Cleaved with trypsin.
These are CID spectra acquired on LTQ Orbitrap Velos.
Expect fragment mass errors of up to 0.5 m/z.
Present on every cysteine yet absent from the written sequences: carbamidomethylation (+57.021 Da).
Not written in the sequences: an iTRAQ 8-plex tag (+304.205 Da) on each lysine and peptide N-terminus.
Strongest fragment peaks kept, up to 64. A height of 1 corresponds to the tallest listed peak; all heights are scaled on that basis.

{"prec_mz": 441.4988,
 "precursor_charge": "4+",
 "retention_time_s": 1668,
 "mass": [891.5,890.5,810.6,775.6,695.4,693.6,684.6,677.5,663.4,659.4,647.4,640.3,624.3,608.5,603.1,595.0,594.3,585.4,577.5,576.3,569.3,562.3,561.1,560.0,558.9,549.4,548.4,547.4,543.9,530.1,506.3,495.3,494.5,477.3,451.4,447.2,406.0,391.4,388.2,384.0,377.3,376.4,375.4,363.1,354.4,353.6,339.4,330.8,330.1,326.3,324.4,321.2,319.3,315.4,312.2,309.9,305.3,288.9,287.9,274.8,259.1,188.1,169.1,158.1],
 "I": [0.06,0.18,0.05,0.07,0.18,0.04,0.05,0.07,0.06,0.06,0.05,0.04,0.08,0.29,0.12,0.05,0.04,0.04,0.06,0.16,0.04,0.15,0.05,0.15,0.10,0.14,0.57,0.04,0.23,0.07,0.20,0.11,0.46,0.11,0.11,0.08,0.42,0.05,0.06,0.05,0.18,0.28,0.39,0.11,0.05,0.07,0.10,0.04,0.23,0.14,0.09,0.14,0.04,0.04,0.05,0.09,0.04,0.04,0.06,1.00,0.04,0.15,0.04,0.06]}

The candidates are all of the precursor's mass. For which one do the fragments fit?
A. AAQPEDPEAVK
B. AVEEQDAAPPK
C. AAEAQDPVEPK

AAEAQDPVEPK, labeled C. In terms of matched b and y ions, the counts are 5 for A, 4 for B and 14 for C.

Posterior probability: 0.99
Fragment annotation: 451.4 -> y1; 548.4 -> y2; 274.8 -> y2++; 677.5 -> y3; 339.4 -> y3++; 558.9 -> y7++; 594.3 -> y8++; 576.3 -> b3; 647.4 -> b4; 324.4 -> b4++; 775.6 -> b5; 890.5 -> b6; 494.5 -> b7++; 543.9 -> b8++; 608.5 -> b9++; 549.4 -> y2 iso1; 577.5 -> b3 iso1; 891.5 -> b6 iso1